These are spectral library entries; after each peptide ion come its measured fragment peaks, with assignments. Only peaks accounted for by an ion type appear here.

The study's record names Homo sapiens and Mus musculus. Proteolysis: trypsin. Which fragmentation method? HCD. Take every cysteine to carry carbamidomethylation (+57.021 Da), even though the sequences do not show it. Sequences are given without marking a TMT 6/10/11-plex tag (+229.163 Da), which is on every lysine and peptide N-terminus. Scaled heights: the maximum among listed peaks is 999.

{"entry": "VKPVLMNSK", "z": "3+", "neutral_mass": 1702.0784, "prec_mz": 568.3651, "m_z": [230.17,301.24,329.24,343.75,376.28,392.28,441.81,463.31,498.36,560.32,562.70,563.88,577.35,620.90,686.50,687.94,708.40,821.48,1017.60], "h": [999,149,245,322,340,47,379,213,441,47,114,144,315,88,126,222,309,143,304], "label": ["tag ion","a1","b1","b2^2+","y1","b3^2+","b4^2+","y2","b5^2+","y3-NH3","precursor-NH3^3+","b6^2+","y3","b7^2+","b2","y8^2+","y4","y5","y7"]}
Estimated confidence: 99%

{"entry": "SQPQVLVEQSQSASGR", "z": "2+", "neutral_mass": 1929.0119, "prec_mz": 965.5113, "m_z": [158.09,175.12,215.11,216.10,226.12,230.17,289.21,317.20,319.17,325.19,390.21,417.27,427.25,438.27,445.26,477.24,537.34,642.37,670.37,692.33,741.44,769.44,820.39,854.53,882.52,949.43,956.50,957.00,981.59,1048.50,1110.63,1161.58,1238.69,1260.64,1371.69,1388.72,1468.72,1485.76,1613.82], "h": [52,143,51,63,174,706,167,749,55,148,60,440,160,80,846,102,64,127,338,106,129,320,246,55,293,209,86,172,213,279,150,324,88,165,65,101,76,999,61], "label": ["y1-NH3","y1","y2-NH3","int QS","int QP","tag ion","a1","b1","y3","int PQV","y4","a2","b2-H2O","int PQVL","b2","y5","int PQVLV","a4","b4","y7","a5","b5","y8","a6","b6","y9","precursor-H2O^2+","precursor-NH3^2+","b7","y10","b8","y11","b9","y12","y13-NH3","y13","y14-NH3","y14","y15"]}
Estimated confidence: 99%